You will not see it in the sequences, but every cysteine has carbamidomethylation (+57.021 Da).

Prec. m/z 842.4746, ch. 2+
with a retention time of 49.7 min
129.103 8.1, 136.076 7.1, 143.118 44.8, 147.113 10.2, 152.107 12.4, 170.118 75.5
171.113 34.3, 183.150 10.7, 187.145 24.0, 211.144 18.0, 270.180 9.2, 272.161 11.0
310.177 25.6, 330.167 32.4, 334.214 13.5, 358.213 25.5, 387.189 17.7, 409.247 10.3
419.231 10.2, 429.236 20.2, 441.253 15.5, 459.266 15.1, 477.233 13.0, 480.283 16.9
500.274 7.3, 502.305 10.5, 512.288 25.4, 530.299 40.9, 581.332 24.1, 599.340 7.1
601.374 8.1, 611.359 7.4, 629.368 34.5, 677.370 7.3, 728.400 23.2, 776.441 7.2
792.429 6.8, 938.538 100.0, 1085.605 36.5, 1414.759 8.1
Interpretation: GLVDK(hib)FPLFTAVYK
Assignment confidence: 90%
Mods: hydroxyisobutyrylation on K5
Molecular formula: C83H126N16O21
Cleavages seen: 10 of 13
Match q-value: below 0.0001
Neutral mass: 1682.935 Da
Residues whose order the peaks leave open: G1-L2, D4-K5, P7-L8
Interpreted peaks: y8 = 938.538, a2 = 143.118, int. PLFTA = 530.299, y9 = 1085.605, int. PLFTAV = 629.368, b2 = 171.113, int. DK(hib) = 330.167, y2 = 310.177, int. FPL = 358.213, y5 = 581.332, y6 = 728.400, int. VDK(hib) = 429.236, int. PL = 211.144, y4 = 480.283, int. DK(hib)F = 477.233, int. TAV = 272.161, int. PL-CO = 183.150, y3 = 409.247, y1 = 147.113, int. FTAV = 419.231, b3 = 270.180, y11 = 1414.759, y1-H2O = 129.103, b5 = 599.340, imm(Y) = 136.076

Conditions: Derived from Mus musculus. Protease for the digest: trypsin. The measurements used Q Exactive Plus as the mass spectrometer and HCD for fragmentation.